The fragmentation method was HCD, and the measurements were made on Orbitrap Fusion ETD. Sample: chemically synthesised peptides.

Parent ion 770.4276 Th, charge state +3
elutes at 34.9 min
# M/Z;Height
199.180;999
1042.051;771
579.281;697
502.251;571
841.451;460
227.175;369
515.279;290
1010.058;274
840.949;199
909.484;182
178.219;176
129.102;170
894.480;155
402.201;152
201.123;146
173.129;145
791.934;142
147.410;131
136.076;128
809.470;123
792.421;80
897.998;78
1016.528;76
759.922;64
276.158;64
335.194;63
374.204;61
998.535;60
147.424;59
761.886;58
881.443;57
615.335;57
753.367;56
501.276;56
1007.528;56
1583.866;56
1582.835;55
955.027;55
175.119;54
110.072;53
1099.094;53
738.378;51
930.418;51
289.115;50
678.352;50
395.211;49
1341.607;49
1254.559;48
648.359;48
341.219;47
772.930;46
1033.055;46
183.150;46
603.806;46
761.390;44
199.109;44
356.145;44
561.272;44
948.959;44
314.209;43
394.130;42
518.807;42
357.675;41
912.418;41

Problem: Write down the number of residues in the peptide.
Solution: It has 22 residues.

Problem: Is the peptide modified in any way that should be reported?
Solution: Yes, namely oxidation on M19.

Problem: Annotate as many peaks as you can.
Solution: 129.10 [y1-H2O], 173.13 [int(IS-CO)], 199.18 [a2], 201.12 [int(IS)], 227.18 [b2], 289.12 [int(SSN)], 314.21 [b3], 335.19 [y3], 402.20 [int(ISSN)], 515.28 [b5], 561.27 [y5-H2O], 579.28 [y5], 759.92 [y15-CH4SO 2+], 791.93 [y15 2+], 809.47 [b16 2+], 841.45 [y16 2+], 894.48 [y8], 898.00 [y17 2+], 955.03 [y18 2+], 998.54 [y19 2+], 1007.53 [y9], 1010.06 [y20-CH4SO 2+], 1033.06 [y20-H2O 2+], 1042.05 [y20 2+], 1582.84 [y15]

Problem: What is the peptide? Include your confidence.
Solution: IISSNIVSGTTTKITTIPM[+15.9949]TSK
Certainty: confident

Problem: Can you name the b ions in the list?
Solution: b2, b3, b5 and b16.